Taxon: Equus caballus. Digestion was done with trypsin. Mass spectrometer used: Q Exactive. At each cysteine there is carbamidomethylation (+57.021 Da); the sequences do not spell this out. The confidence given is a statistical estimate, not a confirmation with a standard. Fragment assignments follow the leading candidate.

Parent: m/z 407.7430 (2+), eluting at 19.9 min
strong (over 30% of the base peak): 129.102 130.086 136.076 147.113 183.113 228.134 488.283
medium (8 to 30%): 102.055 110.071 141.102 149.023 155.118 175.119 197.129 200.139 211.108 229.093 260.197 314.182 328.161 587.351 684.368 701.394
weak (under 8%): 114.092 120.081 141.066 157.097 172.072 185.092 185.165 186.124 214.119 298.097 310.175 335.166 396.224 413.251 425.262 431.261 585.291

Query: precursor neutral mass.
M = (m/z − 1.00728) × 2 = 813.471 Da.

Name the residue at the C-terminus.
Lysine, symbol K.

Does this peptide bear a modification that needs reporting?
Negative.

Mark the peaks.
147.11 -> y1; 260.20 -> y2; 431.26 -> y4; 488.28 -> y5; 587.35 -> y6; 701.39 -> y7; 228.13 -> b2; 129.10 -> y1-H2O; 130.09 -> y1-NH3; 413.25 -> y4-H2O; 684.37 -> y7-NH3; 211.11 -> b2-NH3; 310.18 -> b3-NH3; 200.14 -> a2; 214.12 -> internal VGG; 229.09 -> internal GGN; 328.16 -> internal NVGG

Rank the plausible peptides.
{"LNVGGNIK": "firm"}

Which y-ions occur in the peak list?
y1, y2, y4, y5, y6 and y7.

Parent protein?
Apolipoprotein B (APOB, A0A3Q2HRX3), residues 1815 to 1822.

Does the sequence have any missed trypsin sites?
No missed sites.